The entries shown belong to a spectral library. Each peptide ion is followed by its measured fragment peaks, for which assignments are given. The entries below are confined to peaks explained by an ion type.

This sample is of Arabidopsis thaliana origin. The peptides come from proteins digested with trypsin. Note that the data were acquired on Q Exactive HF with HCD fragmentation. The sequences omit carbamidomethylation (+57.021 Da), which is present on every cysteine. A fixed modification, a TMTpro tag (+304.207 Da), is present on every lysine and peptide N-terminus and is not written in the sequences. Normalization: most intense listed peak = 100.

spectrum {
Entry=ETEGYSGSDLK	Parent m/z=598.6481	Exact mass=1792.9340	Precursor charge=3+
102.06 ... 13 <E immonium>
136.08 ... 75 <Y immonium>
145.06 ... 9 <internal SG>
305.21 ... 20 <cleaved tag>
434.26 ... 16 <b1>
451.32 ... 100 <y1>
517.29 ... 4 <b2-H2O>
535.30 ... 22 <b2>
564.40 ... 20 <y2>
664.35 ... 16 <b3>
679.43 ... 8 <y3>
721.37 ... 38 <b4>
856.43 ... 8 <a5>
884.43 ... 9 <b5>
}
Confidence in the match: 0.90